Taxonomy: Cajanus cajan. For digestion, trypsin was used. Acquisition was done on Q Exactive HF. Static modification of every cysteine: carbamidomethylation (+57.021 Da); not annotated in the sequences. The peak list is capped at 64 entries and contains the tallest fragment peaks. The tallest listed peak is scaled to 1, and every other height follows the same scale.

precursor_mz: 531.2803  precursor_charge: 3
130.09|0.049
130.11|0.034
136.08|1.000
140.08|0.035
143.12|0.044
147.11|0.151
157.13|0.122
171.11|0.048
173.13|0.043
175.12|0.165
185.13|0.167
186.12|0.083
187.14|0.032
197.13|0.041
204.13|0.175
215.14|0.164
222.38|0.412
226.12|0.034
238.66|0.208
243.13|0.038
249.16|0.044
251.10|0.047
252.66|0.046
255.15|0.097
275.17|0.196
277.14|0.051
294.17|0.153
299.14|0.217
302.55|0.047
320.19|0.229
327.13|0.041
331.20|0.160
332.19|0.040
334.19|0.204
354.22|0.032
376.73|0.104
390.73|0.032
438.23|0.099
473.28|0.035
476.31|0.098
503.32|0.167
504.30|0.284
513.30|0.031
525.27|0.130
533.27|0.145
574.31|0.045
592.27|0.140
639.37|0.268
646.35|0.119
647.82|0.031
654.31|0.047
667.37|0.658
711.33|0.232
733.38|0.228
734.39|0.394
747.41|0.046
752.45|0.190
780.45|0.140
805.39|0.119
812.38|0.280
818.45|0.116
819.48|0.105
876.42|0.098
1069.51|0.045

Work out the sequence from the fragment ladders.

The precursor has m/z 531.2803 and charge 3+, which gives a neutral mass of 1590.819 Da.

y series | from C-terminus | start H2O + H+ (19.018):
y1 147.11: +128.09 = K
y2 204.13: +57.02 = G
y3 275.17: +71.04 = A
y4 438.23: +163.06 = Y
y5 525.27: +87.04 = S
y6 654.31: +129.04 = E
y7 711.33: +57.02 = G
y8 812.38: +101.05 = T
Difference between MH+ and the last y ion: 779.45 = an unresolved gap

Series: b; read from: N-terminus; start: a proton (1.007):
b2 294.17: +293.16 = a gap that may be H + R (this step gives no order)
b4 504.30: +210.13 = a gap that may be L/I + P (this step gives no order)
b5 667.37: +163.07 = Y
b6 780.45: +113.08 = L/I

The steps fix [gap 293.16][gap 210.13]YLTGESYAGK, where a mass stands for residues that they leave open. L is written for L/I.

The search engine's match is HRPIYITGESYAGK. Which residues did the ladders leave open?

293.16 Da is HR, whose residues add up to 293.160.
210.13 Da is PI, whose residues add up to 210.137.
Its calculated mass is 1590.815 Da, and the precursor gives 1590.819.

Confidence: 99%
Interpreted peaks:
y1-NH3 130.09
Imm-Y 136.08
y1 147.11
y2-H2O 186.12
IT-CO internal 187.14
IT-H2O internal 197.13
y2 204.13
IT internal 215.14
SY internal 251.10
b4++ 252.66
y3 275.17
b2-NH3 277.14
b2 294.17
b5++ 334.19
b6++ 390.73
y4 438.23
a4 476.31
b4 504.30
y5 525.27
a5 639.37
y6 654.31
b5 667.37
y7 711.33
a6 752.45
b6 780.45
y8 812.38